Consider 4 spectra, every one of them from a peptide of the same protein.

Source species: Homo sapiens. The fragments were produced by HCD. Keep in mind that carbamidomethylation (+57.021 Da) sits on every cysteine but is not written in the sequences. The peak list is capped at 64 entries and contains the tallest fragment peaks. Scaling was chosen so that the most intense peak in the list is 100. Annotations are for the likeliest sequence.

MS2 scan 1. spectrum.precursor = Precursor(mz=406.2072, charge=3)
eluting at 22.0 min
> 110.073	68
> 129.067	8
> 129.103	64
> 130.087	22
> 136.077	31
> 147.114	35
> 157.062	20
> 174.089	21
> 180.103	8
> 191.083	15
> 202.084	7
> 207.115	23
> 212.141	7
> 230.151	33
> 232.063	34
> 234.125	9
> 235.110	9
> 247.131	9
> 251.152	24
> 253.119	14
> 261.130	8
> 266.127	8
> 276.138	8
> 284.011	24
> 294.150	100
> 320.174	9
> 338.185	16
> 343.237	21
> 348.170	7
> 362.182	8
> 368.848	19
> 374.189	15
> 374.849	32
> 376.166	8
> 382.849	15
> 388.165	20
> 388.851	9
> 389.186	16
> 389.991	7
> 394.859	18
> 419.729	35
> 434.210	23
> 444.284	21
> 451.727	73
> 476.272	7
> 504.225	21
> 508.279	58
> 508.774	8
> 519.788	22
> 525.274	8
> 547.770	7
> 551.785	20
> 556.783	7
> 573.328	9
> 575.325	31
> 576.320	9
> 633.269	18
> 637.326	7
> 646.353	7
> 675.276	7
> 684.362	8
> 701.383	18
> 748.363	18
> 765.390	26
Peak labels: 110.073 (immonium H), 129.103 (y1-H2O), 130.087 (y1-NH3), 147.114 (y1), 174.089 (a2), 202.084 (b2), 230.151 (y2-CH4SO), 276.138 (y2-H2O), 294.150 (y2), 320.174 (internal SLH-H2O), 338.185 (internal SLH), 343.237 (y3-CH4SO), 374.189 (y6-H2O++), 419.729 (y7-CH4SO++), 444.284 (y4-CH4SO), 451.727 (y7++), 508.279 (y4), 519.788 (y9-CH4SO++), 551.785 (y9++), 573.328 (y5-CH4SO), 637.326 (y5), 701.383 (y6-CH4SO), 748.363 (y6-NH3), 765.390 (y6)
ID: NSLHQETIM[Oxidation]K
Match confidence: 0.99

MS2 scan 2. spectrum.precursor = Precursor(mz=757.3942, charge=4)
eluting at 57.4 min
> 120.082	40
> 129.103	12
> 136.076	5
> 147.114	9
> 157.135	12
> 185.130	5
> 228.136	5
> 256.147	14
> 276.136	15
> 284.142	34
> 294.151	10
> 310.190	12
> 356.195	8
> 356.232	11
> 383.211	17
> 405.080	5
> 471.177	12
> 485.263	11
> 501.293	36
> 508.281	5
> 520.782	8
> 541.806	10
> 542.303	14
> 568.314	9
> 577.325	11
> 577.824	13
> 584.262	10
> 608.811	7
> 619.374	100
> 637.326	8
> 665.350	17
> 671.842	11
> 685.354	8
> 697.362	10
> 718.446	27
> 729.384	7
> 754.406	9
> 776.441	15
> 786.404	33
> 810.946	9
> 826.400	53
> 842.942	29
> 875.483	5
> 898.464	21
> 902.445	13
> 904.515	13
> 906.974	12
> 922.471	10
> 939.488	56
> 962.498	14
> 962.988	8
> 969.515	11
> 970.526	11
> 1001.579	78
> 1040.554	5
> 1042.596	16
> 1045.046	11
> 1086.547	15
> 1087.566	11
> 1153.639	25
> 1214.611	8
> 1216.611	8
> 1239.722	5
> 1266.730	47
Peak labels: 120.082 (immonium F), 129.103 (y1-H2O), 147.114 (y1), 294.151 (y2), 356.195 (internal QLN), 356.232 (b3), 471.177 (internal PDEE), 508.281 (y4), 568.314 (b5), 584.262 (internal PDEEI), 608.811 (y10++), 637.326 (y5), 665.350 (y11++), 671.842 (b11++), 697.362 (b6), 729.384 (y12++), 754.406 (y13-CH4SO++), 786.404 (y13++), 810.946 (y14-CH4SO++), 826.400 (b7), 842.942 (y14++), 898.464 (y15-NH3++), 902.445 (y7), 906.974 (y15++), 922.471 (b8-NH3), 939.488 (b8), 962.498 (y16-NH3++), 962.988 (b16++), 1086.547 (b9), 1214.611 (b10), 1216.611 (y10)
ID: KNLPDEEIFQQLNQLNSLHQETIM[Oxidation]K
Match confidence: 0.99
Looks chimeric with: AIGSQIRDQLALPWVPPHLR, charge 3, m/z 756.44; its peaks: 185.130 (b2), 619.374 (y5), 718.446 (y6), 969.515 (b9), 1001.579 (y8), 1153.639 (b11), 1266.730 (b12)

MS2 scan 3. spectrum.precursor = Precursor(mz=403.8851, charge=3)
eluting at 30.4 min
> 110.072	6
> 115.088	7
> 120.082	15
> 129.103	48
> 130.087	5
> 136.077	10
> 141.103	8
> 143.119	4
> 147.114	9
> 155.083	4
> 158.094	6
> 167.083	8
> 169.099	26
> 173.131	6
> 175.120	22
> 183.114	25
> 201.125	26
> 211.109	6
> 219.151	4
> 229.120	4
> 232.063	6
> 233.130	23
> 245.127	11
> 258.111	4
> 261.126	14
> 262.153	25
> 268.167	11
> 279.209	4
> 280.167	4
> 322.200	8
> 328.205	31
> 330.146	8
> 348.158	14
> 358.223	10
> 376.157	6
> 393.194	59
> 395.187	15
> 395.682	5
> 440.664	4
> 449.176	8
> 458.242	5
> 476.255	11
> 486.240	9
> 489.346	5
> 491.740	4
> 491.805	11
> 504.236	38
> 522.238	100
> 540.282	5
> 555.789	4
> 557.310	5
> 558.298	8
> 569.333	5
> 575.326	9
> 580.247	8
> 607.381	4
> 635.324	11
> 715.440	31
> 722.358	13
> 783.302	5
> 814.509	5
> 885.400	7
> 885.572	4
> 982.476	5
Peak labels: 136.077 (immonium Y), 158.094 (y1-NH3), 175.120 (y1), 245.127 (y2-NH3), 262.153 (y2), 330.146 (internal PYS-H2O), 348.158 (internal PYS), 393.194 (y3), 476.255 (internal KPYS), 491.740 (y8++), 522.238 (y4), 555.789 (y9++), 557.310 (b5-H2O), 558.298 (b5-NH3), 575.326 (b5), 635.324 (y5), 722.358 (y6), 982.476 (y8)
ID: VKPYSIEMSR
Match confidence: 0.99

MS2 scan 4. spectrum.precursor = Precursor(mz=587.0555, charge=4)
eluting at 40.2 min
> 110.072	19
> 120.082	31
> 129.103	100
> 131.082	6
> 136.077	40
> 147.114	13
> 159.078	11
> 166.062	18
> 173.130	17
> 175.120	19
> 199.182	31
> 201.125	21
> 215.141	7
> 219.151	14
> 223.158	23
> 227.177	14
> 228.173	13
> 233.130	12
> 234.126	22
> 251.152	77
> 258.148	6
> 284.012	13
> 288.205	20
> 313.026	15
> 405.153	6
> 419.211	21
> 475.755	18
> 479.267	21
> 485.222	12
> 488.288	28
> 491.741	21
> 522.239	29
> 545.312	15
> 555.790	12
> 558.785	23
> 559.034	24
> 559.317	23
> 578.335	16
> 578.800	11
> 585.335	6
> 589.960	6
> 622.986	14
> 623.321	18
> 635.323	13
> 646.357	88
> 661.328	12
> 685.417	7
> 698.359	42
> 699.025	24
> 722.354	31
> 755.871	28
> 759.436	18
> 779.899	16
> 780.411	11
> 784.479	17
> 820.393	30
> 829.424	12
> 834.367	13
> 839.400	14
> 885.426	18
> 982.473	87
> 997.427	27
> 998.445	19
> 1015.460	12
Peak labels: 110.072 (immonium H), 136.077 (immonium Y), 173.130 (internal SI-CO), 175.120 (y1), 201.125 (internal SI), 223.158 (a2), 228.173 (internal VK), 251.152 (b2), 258.148 (internal KE), 475.755 (b8++), 479.267 (b4), 488.288 (internal VKPY), 491.741 (y8++), 522.239 (y4), 555.790 (y9++), 558.785 (y19++++), 559.034 (y19++++ iso1), 578.335 (b5), 589.960 (y15+++), 622.986 (y16+++), 623.321 (y16+++ iso1), 635.323 (y5), 661.328 (y17+++), 698.359 (y12++), 699.025 (y18+++), 722.354 (y6), 755.871 (y13++), 820.393 (y14++), 885.426 (y7), 982.473 (y8)
ID: LHLDVKEN[Deamidated]GEVKPYSIEMSR
Match confidence: 0.99

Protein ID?
COMM domain-containing protein 8 (COMMD8, Q9NX08).

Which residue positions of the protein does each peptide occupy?
KNLPDEEIFQQLNQLNSLHQETIMK (68-92), NSLHQETIMK (83-92), LHLDVKENGEVKPYSIEMSR (143-162), VKPYSIEMSR (153-162).

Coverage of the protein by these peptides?
In residues: 45 of 183, or 25%.